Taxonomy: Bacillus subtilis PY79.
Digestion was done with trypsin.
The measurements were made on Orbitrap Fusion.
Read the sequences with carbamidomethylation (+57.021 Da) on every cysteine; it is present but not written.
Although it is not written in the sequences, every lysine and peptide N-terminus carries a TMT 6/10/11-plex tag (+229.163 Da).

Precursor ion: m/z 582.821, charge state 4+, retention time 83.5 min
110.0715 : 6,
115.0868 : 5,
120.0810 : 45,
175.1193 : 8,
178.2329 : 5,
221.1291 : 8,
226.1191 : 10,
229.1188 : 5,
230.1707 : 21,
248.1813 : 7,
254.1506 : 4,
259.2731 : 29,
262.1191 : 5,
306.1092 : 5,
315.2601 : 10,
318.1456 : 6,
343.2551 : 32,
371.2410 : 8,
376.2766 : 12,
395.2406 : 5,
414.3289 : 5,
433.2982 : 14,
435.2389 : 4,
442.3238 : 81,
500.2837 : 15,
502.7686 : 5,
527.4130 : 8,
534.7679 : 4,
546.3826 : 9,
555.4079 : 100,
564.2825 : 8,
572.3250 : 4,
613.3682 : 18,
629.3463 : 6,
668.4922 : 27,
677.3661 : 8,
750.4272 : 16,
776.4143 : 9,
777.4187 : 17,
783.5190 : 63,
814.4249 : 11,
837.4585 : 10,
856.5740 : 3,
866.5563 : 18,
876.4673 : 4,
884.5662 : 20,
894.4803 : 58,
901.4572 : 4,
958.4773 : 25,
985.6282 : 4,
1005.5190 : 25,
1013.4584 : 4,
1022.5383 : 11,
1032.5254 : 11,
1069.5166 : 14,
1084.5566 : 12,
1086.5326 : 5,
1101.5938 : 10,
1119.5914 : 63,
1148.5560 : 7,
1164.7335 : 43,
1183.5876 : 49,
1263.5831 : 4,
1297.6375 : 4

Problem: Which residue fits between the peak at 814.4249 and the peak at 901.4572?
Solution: Observed 87.0323, residue mass 87.0320, matched to serine (S).

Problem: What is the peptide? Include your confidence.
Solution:
1) IVILDTFNPQGSHLEIM(ox)R, very strong, 99%

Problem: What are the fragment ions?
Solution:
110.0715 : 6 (imm(H)),
115.0868 : 5 (?),
120.0810 : 45 (imm(F)),
175.1193 : 8 (y1),
178.2329 : 5 (?),
221.1291 : 8 (?),
226.1191 : 10 (internal PQ),
229.1188 : 5 (internal LD),
230.1707 : 21 (cleaved tag),
248.1813 : 7 (?),
254.1506 : 4 (?),
259.2731 : 29 (?),
262.1191 : 5 (internal FN),
306.1092 : 5 (?),
315.2601 : 10 (a1),
318.1456 : 6 (?),
343.2551 : 32 (b1),
371.2410 : 8 (y3-CH4SO),
376.2766 : 12 (?),
395.2406 : 5 (?),
414.3289 : 5 (a2),
433.2982 : 14 (?),
435.2389 : 4 (y3),
442.3238 : 81 (b2),
500.2837 : 15 (y4-CH4SO),
502.7686 : 5 (?),
527.4130 : 8 (a3),
534.7679 : 4 (y9-H2O 2+),
546.3826 : 9 (?),
555.4079 : 100 (b3),
564.2825 : 8 (y4),
572.3250 : 4 (?),
613.3682 : 18 (y5-CH4SO),
629.3463 : 6 (?),
668.4922 : 27 (b4),
677.3661 : 8 (y5),
750.4272 : 16 (y6-CH4SO),
776.4143 : 9 (?),
777.4187 : 17 (?),
783.5190 : 63 (b5),
814.4249 : 11 (y6),
837.4585 : 10 (y7-CH4SO),
856.5740 : 3 (a6),
866.5563 : 18 (b6-H2O),
876.4673 : 4 (?),
884.5662 : 20 (b6),
894.4803 : 58 (y8-CH4SO),
901.4572 : 4 (y7),
958.4773 : 25 (y8),
985.6282 : 4 (?),
1005.5190 : 25 (?),
1013.4584 : 4 (?),
1022.5383 : 11 (y9-CH4SO),
1032.5254 : 11 (?),
1069.5166 : 14 (y9-NH3),
1084.5566 : 12 (?),
1086.5326 : 5 (y9),
1101.5938 : 10 (?),
1119.5914 : 63 (y10-CH4SO),
1148.5560 : 7 (?),
1164.7335 : 43 (?),
1183.5876 : 49 (y10),
1263.5831 : 4 (?),
1297.6375 : 4 (y11)

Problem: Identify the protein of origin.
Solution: Uncharacterized protein YxbB (yxbB, P46326), residues 137 to 154.

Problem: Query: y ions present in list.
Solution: y1, y3, y4, y5, y6, y7, y8, y9, y10 and y11.

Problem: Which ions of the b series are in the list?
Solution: b1, b2, b3, b4, b5 and b6.